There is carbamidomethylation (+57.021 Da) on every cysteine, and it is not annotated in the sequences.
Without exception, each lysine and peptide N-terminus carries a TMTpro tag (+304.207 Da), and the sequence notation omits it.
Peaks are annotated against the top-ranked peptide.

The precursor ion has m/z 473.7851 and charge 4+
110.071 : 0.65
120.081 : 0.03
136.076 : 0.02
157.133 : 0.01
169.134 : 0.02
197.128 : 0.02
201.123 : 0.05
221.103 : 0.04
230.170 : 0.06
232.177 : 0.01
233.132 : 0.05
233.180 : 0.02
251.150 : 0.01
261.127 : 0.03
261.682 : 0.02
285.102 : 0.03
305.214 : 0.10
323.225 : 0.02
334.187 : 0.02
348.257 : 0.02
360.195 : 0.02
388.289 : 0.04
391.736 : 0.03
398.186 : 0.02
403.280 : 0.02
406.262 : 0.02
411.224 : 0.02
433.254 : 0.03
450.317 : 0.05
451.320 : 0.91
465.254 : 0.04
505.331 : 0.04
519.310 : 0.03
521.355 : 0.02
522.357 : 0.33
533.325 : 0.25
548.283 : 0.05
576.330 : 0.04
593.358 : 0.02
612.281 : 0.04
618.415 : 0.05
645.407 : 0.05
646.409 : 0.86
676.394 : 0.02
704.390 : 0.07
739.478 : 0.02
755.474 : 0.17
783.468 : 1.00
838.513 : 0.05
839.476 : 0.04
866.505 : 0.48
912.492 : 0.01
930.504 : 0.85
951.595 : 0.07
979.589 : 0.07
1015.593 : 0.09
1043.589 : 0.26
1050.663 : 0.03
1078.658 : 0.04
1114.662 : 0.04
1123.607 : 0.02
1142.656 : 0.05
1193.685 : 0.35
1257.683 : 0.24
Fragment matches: {"110.071": "immonium H", "233.132": "internal M[+15.9949]L-CO", "251.150": "internal LH", "261.127": "internal M[+15.9949]L", "261.682": "y2²⁺", "285.102": "internal HM[+15.9949]", "305.214": "cleaved tag", "360.195": "internal M[+15.9949]LV", "398.186": "internal LHM[+15.9949]", "406.262": "a1", "451.320": "y1", "505.331": "a2", "522.357": "y2", "533.325": "b2", "618.415": "a3", "646.409": "b3", "755.474": "a4", "783.468": "b4", "866.505": "b5-CH4SO", "912.492": "b5-H2O", "930.504": "b5", "979.589": "b6-CH4SO", "1015.593": "a6", "1043.589": "b6", "1078.658": "b7-CH4SO", "1114.662": "a7", "1142.656": "b7", "1193.685": "b8-CH4SO", "1257.683": "b8"}
Ranked matches:
1. EVLHM[+15.9949]LVDLAK, 99%
Modifications: oxidation on M5; Calculated monoisotopic mass: 1891.1098 Da; Error: +0.8 ppm; Intensity explained: 86%; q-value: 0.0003; Protein: Glucose-6-phosphate isomerase (Gpi, Q6P6V0); Residues: 63-73; Protein's organism: Rattus norvegicus; Precursor neutral mass: 1891.111 Da; Stretches of unproven order: E1-V2

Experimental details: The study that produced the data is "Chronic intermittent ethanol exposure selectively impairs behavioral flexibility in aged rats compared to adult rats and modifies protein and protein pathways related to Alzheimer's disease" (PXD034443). The sample derives from Rattus norvegicus. The sample: material: hippocampus; time: young adult (8 weeks old at start); tmt mix: ethanol gavage and water gavage rats; fraction: 15. Protease for the digest: trypsin. Spectrometer: Q Exactive HF.